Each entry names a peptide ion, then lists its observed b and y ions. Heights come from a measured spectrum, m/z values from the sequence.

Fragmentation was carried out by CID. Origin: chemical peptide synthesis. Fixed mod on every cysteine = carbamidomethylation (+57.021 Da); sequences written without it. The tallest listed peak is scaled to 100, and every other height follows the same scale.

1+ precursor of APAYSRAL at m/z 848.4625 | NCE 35
240.134 2 b3
359.240 4 y3
403.198 12 b4
446.272 6 y4
490.230 6 b5
609.336 18 y5
646.331 100 b6
680.373 21 y6
717.368 41 b7
777.425 5 y7

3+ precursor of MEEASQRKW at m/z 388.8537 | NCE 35
167.100 1 y2²⁺
205.097 1 y1
245.150 1 y3²⁺
261.090 9 b2
309.180 1 y4²⁺
333.192 1 y2
352.696 2 y5²⁺
388.214 1 y6²⁺
416.685 1 b7²⁺
452.735 48 y7²⁺
461.170 1 b4
480.732 1 b8²⁺
517.257 100 y8²⁺
548.202 1 b5
617.352 1 y4
704.384 1 y5
775.421 1 y6
832.362 1 b7
904.464 1 y7

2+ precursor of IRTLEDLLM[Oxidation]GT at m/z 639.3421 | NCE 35
270.192 4 b2
307.187 2 b5²⁺
324.122 13 y3
371.240 2 b3
421.243 1 b7²⁺
437.206 15 y4
477.785 5 b8²⁺
484.324 6 b4
550.291 8 y5
551.302 100 b9²⁺
579.813 44 b10²⁺
582.800 1 y10²⁺
613.367 18 b5
665.317 6 y6
728.394 12 b6
794.360 5 y7
841.478 30 b7
907.444 1 y8
954.562 60 b8
1008.492 7 y9
1101.597 19 b9
1158.619 2 b10
1164.593 1 y10

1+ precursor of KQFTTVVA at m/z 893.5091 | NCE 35
257.161 1 b2
288.192 1 y3
389.239 1 y4
404.229 3 b3
490.287 1 y5
505.277 3 b4
606.325 7 b5
637.356 1 y6
705.393 76 b6
765.414 3 y7
804.461 100 b7

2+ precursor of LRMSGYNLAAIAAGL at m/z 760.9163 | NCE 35
260.160 4 y3
270.192 6 b2
331.198 18 y4
401.233 2 b3
444.282 14 y5
468.242 2 b8²⁺
488.265 5 b4
503.761 3 b9²⁺
515.319 9 y6
539.279 23 b10²⁺
545.286 4 b5
586.356 9 y7
595.821 28 b11²⁺
631.340 56 b12²⁺
666.858 100 b13²⁺
695.369 63 b14²⁺
699.440 4 y8
704.374 14 y14²⁺
708.350 6 b6
813.483 2 y9
822.393 6 b7
935.477 18 b8
976.546 3 y10
1006.514 27 b9
1033.568 2 y11
1077.551 40 b10
1120.600 1 y12
1190.635 80 b11
1251.640 2 y13
1261.672 23 b12
1332.709 2 b13
1389.731 1 b14
1407.741 1 y14

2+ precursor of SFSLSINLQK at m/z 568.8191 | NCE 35
235.108 27 b2
275.171 6 y2
308.195 1 y5²⁺
322.140 14 b3
351.711 1 y6²⁺
388.255 7 y3
408.253 1 y7²⁺
435.224 9 b4
451.769 12 y8²⁺
502.298 30 y4
522.256 9 b5
525.303 3 y9²⁺
615.382 26 y5
635.340 7 b6
702.414 76 y6
749.383 4 b7
815.499 20 y7
862.467 6 b8
902.531 100 y8
990.525 13 b9
1049.599 1 y9

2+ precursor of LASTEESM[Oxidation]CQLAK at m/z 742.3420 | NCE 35
218.150 9 y2
272.160 4 b3
331.234 18 y3
373.208 2 b4
383.683 1 y6²⁺
427.199 1 y7²⁺
459.293 11 y4
491.720 1 y8²⁺
502.251 9 b5
556.242 9 y9²⁺
606.765 13 y10²⁺
619.323 44 y5
631.293 14 b6
650.281 83 y11²⁺
685.800 12 y12²⁺
718.325 7 b7
766.359 29 y6
853.391 100 y7
865.361 8 b8
982.433 96 y8
1025.391 5 b9
1111.476 39 y9
1153.450 18 b10
1212.524 17 y10
1266.534 22 b11
1299.556 19 y11
1337.571 25 b12
1370.593 1 y12

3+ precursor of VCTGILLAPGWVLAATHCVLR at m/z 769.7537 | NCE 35
260.106 4 b2
274.155 1 y4²⁺
288.203 1 y2
361.154 3 b3
387.271 1 y3
393.208 1 y6²⁺
418.175 2 b4
464.245 1 y8²⁺
531.260 10 b5
547.302 2 y4
570.321 1 y10²⁺
644.344 10 b6
684.361 16 y5
691.872 5 y12²⁺
740.398 47 y13²⁺
757.428 14 b7
775.917 6 y14²⁺
785.409 3 y6
828.465 8 b8
832.459 71 y15²⁺
856.446 5 y7
880.979 1 b17²⁺
889.001 100 y16²⁺
925.518 2 b9
927.483 5 y8
945.543 13 y17²⁺
974.053 35 y18²⁺
982.539 1 b10
1010.529 1 b19²⁺
1024.577 95 y19²⁺
1040.567 5 y9
1104.593 1 y20²⁺
1139.635 3 y10
1168.618 1 b11
1267.687 1 b12
1325.715 1 y11
1382.736 1 y12
1479.789 1 y13
1522.845 1 b15
1663.910 1 y15